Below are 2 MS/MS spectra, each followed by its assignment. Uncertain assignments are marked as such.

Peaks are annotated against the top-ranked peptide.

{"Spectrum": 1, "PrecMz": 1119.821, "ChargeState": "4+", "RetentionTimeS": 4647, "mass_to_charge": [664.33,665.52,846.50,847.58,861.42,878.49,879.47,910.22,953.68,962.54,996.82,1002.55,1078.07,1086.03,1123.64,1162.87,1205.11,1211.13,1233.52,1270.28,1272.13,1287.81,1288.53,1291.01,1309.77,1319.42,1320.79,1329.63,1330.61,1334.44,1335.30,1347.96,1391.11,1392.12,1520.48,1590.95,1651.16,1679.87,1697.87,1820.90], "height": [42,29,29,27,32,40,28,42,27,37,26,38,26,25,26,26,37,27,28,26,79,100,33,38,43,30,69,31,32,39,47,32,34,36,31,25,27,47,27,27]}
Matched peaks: {"b6": 664.33, "y23-H2O+++ or y23-NH3+++": 846.50, "b8": 878.49, "b8 13C": 879.47, "y8": 962.54, "y19++": 1086.03, "y31+++": 1162.87, "y33+++ or y22-H2O++": 1233.52, "y34+++": 1272.13, "y11": 1291.01, "y35+++": 1309.77, "b24++": 1329.63, "y12": 1347.96, "y25++": 1391.11, "y14-H2O": 1590.95, "b30++": 1651.16}
Proposed peptide: LGEHNIDVLEGNEQFINAAKIITHPNFNGNTLDN(+0.98)DIMLIK - speculative, 30%; LGEHNIDVLEGNEQFINAAKIITHPNFN(+0.98)GNTLDNDIMLIK - speculative, 15%; LGEHNIDVLEGNEQFINAAKIITHPNFNGNTLDNDIMLIK at M+1 - speculative, 10%; LGEHNIDVLEGNEQFINAAKIITHPNFNGN(+0.98)TLDNDIMLIK - speculative, 10%; none of these - speculative, 35%

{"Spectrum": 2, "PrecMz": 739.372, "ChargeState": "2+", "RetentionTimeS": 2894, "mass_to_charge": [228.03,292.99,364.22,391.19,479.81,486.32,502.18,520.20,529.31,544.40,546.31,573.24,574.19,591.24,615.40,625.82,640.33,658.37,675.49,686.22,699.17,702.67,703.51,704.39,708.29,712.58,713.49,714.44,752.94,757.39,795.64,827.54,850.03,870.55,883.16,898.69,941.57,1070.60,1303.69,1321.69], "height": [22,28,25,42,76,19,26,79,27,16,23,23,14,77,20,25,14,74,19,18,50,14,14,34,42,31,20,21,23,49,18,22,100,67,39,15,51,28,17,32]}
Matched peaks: {"b2": 228.03, "b3": 391.19, "y8++": 479.81, "b4-H2O": 502.18, "b4": 520.20, "y4-NH3": 529.31, "y9++": 544.40, "y4": 546.31, "b5-H2O": 573.24, "b5": 591.24, "y10++": 625.82, "y5-NH3": 658.37, "y5": 675.49, "b6-H2O": 686.22, "b6": 704.39, "y6-NH3": 757.39, "y8-NH3": 941.57, "y9-NH3": 1070.60, "b11": 1303.69}
Proposed peptide: (+27.99)-AQYEALVETNRR - good, 90%
Theoretical neutral mass: 1476.7321 Da

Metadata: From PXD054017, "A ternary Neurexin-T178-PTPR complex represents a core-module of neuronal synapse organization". The study covers Mus musculus and Rattus norvegicus. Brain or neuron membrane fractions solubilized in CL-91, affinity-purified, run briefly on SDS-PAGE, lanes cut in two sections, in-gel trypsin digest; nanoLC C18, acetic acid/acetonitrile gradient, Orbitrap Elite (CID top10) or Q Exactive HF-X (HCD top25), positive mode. Recorded for this sample: material: brain membrane fraction; treatment: affinity purification with anti-GBRA1; method: Orbitrap Elite, CID top10. Protease: trypsin. The peptide ions were fragmented by CID. Expect fragment mass errors of up to 0.5 m/z.